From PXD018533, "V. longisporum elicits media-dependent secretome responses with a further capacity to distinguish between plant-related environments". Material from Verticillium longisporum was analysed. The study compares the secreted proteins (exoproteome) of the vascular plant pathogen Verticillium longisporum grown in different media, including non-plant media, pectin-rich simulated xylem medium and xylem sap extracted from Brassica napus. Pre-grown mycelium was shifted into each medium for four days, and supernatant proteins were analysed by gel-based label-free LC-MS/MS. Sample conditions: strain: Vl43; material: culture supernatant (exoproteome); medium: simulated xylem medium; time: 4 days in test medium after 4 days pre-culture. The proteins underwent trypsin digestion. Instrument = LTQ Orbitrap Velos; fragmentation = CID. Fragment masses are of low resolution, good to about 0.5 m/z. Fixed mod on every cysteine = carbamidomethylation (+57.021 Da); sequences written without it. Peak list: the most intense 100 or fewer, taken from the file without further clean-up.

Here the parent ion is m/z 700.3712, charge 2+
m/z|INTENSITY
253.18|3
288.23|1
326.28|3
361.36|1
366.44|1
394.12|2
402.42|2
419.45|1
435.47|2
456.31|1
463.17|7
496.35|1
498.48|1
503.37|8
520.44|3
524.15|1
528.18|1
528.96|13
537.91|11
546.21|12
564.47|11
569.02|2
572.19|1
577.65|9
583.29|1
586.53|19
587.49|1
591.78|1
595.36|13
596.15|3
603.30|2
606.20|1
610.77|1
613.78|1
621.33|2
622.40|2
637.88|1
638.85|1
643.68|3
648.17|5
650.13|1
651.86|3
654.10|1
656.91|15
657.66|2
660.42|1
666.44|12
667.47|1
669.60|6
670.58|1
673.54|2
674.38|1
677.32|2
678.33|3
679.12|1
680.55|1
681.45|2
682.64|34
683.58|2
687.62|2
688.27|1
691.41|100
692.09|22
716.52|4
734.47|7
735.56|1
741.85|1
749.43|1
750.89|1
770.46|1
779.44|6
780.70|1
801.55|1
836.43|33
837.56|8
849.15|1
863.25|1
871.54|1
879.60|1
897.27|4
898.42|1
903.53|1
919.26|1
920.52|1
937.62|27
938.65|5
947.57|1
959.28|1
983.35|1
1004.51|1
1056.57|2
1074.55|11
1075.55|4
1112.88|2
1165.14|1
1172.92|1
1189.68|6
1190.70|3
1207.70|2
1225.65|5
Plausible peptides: {"PIDHTGLYTNIR": "99%"}
Calculated mass: 1398.7256 Da | Error: +1.6 ppm | Matched intensity: 64% | Cleavages seen: 10 of 11 | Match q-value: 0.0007 | Precursor neutral mass: 1398.728 Da | Specificity: one end was not made by the enzyme | Order not shown by the fragments: N10-I11
Ions assigned: y3 at 402.42, y4 at 503.37, y5 at 666.44, y6 at 779.44, y7 at 836.43, y8 at 937.62, y9 at 1074.55, y9(2+) at 537.91, y10 at 1189.68, y10(2+) at 595.36, y11(2+) at 651.86, b3 at 326.28, b4 at 463.17, b5 at 564.47, b7 at 734.47, b11 at 1225.65, y9-H2O(2+) at 528.96, y10-H2O(2+) at 586.53, b5-H2O at 546.21, b6-H2O at 603.30, b7-H2O at 716.52, prec-H2O(2+) at 691.41, y5 iso1 at 667.47, b7 iso1 at 735.56, y7 iso1 at 837.56, y8 iso1 at 938.65, y9 iso1 at 1075.55, y10 iso1 at 1190.70